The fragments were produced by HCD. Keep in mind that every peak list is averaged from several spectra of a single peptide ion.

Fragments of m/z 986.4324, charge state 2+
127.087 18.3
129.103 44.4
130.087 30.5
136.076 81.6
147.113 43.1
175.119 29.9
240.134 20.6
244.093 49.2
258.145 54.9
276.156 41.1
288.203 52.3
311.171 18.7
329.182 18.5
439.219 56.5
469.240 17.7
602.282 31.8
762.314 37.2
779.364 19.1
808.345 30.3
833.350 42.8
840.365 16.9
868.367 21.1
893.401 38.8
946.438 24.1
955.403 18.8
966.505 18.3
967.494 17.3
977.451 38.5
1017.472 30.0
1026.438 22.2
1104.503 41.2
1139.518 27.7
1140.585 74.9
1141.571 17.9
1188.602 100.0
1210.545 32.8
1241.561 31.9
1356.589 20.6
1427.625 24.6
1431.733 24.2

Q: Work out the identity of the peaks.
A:
147.113  y1 +K
276.156  y2 +E
439.219  y3 +Y
602.282  y4 +Y
762.314  y5 +C(cam)
833.350  y6 +A
946.438  y7 +L
1017.472  y8 +A
1104.503  y9 +S
1241.561  y10 +H
1356.589  y11 +D
1427.625  y12 +A
808.345  y14++ +GM
893.401  y16++ +GL
244.093  b3 +ADG
868.367  b9
955.403  b10 +S
1026.438  b11 +A
1139.518  b12 +L
1210.545  b13 +A
129.103  y1-H2O
130.087  y1-NH3
258.145  y2-H2O
840.365  a9
136.076  imm(Y)

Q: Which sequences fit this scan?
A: ADGLGMADHSALAC(cam)YYEK (99%)

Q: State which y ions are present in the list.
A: y1, y2, y3, y4, y5, y6, y7, y8, y9, y10, y11, y12, y14 and y16.

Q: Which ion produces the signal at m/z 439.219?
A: m/z 439.219 is due to y3, that is, the last 3 residues (YEK), charge 1+.